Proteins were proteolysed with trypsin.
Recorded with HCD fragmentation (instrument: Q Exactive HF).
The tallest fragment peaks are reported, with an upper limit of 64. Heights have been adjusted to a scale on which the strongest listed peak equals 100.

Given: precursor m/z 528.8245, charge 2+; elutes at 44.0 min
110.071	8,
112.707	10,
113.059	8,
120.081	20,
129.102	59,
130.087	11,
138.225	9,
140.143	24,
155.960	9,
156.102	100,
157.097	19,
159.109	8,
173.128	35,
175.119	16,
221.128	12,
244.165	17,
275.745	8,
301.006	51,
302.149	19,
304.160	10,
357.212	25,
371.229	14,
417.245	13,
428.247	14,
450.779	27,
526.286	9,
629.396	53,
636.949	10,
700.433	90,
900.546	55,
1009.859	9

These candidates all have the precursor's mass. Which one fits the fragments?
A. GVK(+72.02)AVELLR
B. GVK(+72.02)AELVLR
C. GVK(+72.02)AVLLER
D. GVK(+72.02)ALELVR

The answer is C, GVK(+72.02)AVLLER.

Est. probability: 90%
Identified fragments:
  175.119 y1 +R
  304.160 y2 +E
  417.245 y3 +L
  629.396 y5 +VL
  700.433 y6 +A
  900.546 y7 +K(+72.02)
  450.779 y7++
  157.097 b2 +GV
  357.212 b3 +K(+72.02)
  428.247 b4 +A
  129.102 a2
  371.229 VK(+72.02)A internal